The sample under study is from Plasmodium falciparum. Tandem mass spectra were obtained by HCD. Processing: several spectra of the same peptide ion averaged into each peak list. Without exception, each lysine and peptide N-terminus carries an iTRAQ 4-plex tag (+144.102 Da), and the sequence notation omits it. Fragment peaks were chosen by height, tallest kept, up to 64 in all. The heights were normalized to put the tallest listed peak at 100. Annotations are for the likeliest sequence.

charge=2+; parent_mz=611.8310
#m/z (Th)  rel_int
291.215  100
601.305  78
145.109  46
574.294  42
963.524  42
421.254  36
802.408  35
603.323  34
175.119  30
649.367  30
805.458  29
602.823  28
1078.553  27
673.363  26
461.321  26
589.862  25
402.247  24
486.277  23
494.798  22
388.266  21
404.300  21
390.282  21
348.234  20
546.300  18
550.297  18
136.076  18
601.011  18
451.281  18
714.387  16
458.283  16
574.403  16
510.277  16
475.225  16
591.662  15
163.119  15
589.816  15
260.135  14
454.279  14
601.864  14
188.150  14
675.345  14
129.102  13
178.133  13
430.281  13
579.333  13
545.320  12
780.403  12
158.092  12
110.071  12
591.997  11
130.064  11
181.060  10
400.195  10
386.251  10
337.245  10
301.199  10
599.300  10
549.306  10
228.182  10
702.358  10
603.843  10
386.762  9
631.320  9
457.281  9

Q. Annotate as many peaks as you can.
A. 175.119 y1+; 421.254 y3+; 550.297 y4+; 649.367 y5+; 805.458 y7+; 963.524 y9+; 260.135 b1+; 475.225 b4+; 574.294 b5+; 673.363 b6+; 802.408 b7+; 158.092 y1-NH3+; 400.195 b3-H2O+; 546.300 a5+; 602.823 p-H2O++; 603.323 p-NH3++; 145.109 cleaved tag

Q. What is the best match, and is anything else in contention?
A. {"DGTGVVEFVR": "99%"}

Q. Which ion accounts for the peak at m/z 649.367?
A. At m/z 649.367 the ion is y5+, which denotes the last 5 residues (VEFVR), charge 1+.

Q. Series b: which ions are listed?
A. b1, b4, b5, b6 and b7.

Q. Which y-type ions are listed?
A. y1, y3, y4, y5, y7 and y9.